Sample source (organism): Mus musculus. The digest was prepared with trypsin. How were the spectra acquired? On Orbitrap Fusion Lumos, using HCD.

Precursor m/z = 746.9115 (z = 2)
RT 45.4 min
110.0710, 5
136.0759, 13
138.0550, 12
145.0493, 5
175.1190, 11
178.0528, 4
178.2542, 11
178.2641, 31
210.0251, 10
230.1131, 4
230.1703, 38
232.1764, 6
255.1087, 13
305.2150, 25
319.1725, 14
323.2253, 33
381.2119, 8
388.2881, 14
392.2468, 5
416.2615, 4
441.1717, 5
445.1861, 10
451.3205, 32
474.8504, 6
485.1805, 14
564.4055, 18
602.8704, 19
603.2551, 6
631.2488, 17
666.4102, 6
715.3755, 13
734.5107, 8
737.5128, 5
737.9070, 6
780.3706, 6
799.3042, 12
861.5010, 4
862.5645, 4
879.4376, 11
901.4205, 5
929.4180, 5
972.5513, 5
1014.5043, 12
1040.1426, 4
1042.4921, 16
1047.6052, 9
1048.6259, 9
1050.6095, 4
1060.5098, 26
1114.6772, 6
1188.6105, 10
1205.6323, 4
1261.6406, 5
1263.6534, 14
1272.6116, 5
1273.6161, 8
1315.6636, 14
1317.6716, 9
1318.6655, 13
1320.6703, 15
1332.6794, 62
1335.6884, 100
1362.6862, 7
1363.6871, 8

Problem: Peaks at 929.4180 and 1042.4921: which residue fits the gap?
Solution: The step is 113.0741; leucine or isoleucine (L/I) has residue mass 113.0841 and matches it.

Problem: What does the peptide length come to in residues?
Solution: It contains 10 residues.

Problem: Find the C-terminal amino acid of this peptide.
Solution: K, that is, lysine.

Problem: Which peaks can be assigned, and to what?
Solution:
m/z 451.3205: y1
m/z 564.4055: y2
m/z 734.5107: y4
m/z 862.5645: y5
m/z 1048.6259: y7
m/z 602.8704: y8^2
m/z 445.1861: b3
m/z 631.2488: b5
m/z 929.4180: b8
m/z 1042.4921: b9
m/z 485.1805: b4-NH3
m/z 799.3042: b7-NH3
m/z 603.2551: a5
m/z 901.4205: a8
m/z 1014.5043: a9
m/z 737.9070: precursor-H2O^2
m/z 305.2150: tag ion

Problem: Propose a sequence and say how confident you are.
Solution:
#1 [Acetyl]-MDRGEQGLLK[TMTpro]	99%

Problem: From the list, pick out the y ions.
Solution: y1, y2, y4, y5, y7 and y8.